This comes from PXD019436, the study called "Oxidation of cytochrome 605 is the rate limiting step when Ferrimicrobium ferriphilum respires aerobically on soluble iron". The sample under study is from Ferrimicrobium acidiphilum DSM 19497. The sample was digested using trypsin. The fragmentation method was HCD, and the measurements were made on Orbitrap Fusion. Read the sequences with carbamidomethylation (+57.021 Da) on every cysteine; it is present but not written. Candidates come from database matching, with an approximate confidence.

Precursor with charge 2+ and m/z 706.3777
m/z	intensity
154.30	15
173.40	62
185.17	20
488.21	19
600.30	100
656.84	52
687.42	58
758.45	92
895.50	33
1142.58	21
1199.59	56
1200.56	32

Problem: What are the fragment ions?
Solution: {"687.42": "y6", "758.45": "y7", "895.50": "y8", "1142.58": "y10", "1199.59": "y11", "600.30": "y11^2+", "656.84": "y12^2+", "185.17": "a2"}

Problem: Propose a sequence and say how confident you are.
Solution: {"VIGSCHAGLTQLR": "secure"}

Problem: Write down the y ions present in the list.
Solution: y6, y7, y8, y10, y11 and y12.

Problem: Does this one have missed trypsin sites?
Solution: Missed sites: 0.